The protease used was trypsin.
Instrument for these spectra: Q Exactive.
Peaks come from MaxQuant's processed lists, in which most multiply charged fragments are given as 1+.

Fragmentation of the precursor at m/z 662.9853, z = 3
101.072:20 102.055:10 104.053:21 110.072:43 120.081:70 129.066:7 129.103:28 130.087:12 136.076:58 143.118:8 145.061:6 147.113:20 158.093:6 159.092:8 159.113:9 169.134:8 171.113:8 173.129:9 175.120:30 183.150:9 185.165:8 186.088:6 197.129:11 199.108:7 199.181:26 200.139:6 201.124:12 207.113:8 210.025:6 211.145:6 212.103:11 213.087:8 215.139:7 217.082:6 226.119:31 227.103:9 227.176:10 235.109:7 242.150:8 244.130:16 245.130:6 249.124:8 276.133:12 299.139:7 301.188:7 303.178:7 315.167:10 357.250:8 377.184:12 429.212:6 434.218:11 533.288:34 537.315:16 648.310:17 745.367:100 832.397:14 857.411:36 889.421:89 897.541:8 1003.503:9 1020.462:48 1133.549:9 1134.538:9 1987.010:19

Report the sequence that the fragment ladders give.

The precursor's neutral mass is 1985.934 Da, given m/z 662.9853 and charge 3+.

In the y series, reading runs from the C-terminus and begins at water plus a proton (19.018):
y1 175.120: +156.102 = R
y2 303.178: +128.058 = Q
y3 434.218: +131.040 = M
y4 533.288: +99.070 = V
y5 648.310: +115.022 = D
y6 745.367: +97.057 = P
y7 832.397: +87.030 = S
y8 889.421: +57.024 = G
y9 1020.462: +131.041 = M
y10 1133.549: +113.087 = L/I
From the last y ion up to MH+: 853.39 = a gap, left open

In the b series, reading runs from the N-terminus and begins at a proton (1.007):
b2 145.061: +144.054 = tentatively G + S, order unknown
b3 244.130: +99.069 = V
b4 315.167: +71.037 = A

From b 315.167, y 1133.549 and the neutral mass: 539.23 = a gap, left open

So far the sequence reads <144.054>VA<539.23>LMGSPDVMQR, with masses in place of the unread parts. Any L could be I.

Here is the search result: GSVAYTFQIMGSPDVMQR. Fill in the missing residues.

The gap of 144.054 is GS, calculated 144.053.
The gap of 539.23 is YTFQ, calculated 539.238.
Whole peptide: calculated 1985.934 Da, measured 1985.934.

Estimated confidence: 0.99
Peak identities: y(6) 745.367, y(8) 889.421, imm F 120.081, imm Y 136.076, y(9) 1020.462, y(4) 533.288, b(3)-H2O 226.119, y(1) 175.120, imm M 104.053, imm Q 101.072, y(5) 648.310, b(3) 244.130, y(7) 832.397, int(TFQ) 377.184, int(FQ) 276.133, y(3) 434.218, b(4) 315.167, y(10) 1133.549, int(AY-CO) 207.113, int(TF) 249.124, int(PD) 213.087, int(VA-CO) 143.118, int(VA) 171.113, int(QI) 242.150, y(2) 303.178, int(AY) 235.109, b(2) 145.061, y(1)-NH3 158.093, int(IM) 245.130